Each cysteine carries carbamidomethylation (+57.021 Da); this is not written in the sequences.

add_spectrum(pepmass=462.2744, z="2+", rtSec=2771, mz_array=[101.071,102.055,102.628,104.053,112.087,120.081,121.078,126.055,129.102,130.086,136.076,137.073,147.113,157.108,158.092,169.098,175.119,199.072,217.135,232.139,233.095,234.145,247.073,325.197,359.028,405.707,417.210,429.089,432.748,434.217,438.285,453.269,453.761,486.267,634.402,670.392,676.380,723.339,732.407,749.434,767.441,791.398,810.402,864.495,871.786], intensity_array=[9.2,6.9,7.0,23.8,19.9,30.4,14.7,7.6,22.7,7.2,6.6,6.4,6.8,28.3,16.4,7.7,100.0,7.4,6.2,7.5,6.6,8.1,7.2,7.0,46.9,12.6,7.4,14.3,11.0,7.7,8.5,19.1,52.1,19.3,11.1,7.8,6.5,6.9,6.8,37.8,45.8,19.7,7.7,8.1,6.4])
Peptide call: RPAIPVDR
Confidence: 0.99
Modified residues: none; Calculated monoisotopic mass: 922.5348 Da; Bond coverage: 6 of 7
Matched peaks: [(175.119, "y1"), (486.267, "y4"), (670.392, "y6"), (767.441, "y7"), (325.197, "b3"), (438.285, "b4"), (634.402, "b6"), (749.434, "b7"), (157.108, "y1-H2O"), (158.092, "y1-NH3"), (732.407, "b7-NH3"), (453.269, "precursor-H2O++"), (453.761, "precursor-NH3++"), (169.098, "internal-PA"), (112.087, "R-NH3 immonium")]

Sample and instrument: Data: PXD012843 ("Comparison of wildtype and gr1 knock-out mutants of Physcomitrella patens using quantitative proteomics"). The sample is from Physcomitrium patens. Enzyme used for proteolysis: trypsin. The instrument was Q Exactive, and the fragmentation method was HCD.